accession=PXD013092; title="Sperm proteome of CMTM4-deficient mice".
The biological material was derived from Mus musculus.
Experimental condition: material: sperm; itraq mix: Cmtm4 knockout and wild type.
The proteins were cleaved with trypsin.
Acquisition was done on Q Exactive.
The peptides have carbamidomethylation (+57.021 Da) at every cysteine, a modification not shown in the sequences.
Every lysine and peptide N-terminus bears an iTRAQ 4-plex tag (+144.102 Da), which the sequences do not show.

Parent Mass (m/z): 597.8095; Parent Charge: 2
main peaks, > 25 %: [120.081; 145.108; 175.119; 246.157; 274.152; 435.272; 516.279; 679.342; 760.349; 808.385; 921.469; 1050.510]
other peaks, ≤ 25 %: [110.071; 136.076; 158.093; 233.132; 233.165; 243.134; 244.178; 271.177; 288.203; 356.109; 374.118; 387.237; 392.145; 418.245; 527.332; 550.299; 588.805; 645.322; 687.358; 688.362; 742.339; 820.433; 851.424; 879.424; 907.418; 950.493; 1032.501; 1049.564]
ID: ELEEDFIR
Estimated confidence: 0.99
Mods: only the fixed ones
Formula: C50[13C]3H83N12[15N]O18
Calculated monoisotopic mass: 1193.6050 Da
Error: -0.5 ppm
Intensity explained: 76%
Bonds covered: 7 of 7
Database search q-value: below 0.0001
From protein: Coactosin-like protein (Cotl1, Q9CQI6)
Protein positions: 119-126
Order taken from the database: none
Ion assignments:
435.27,y3+
175.12,y1+
760.35,b5+
921.47,y7+
274.15,b1+
145.11,whole tag
246.16,a1+
808.39,y6+
679.34,y5+
120.08,Imm-F
516.28,b3+
550.30,y4+
387.24,b2+
271.18,y2-NH3+
645.32,b4+
907.42,b6+
158.09,y1-NH3+
356.11,int EED-H2O
418.25,y3-NH3+
243.13,int LE
288.20,y2+
879.42,a6+
374.12,int EED
742.34,b5-H2O+
392.15,int EDF
588.81,prec-H2O++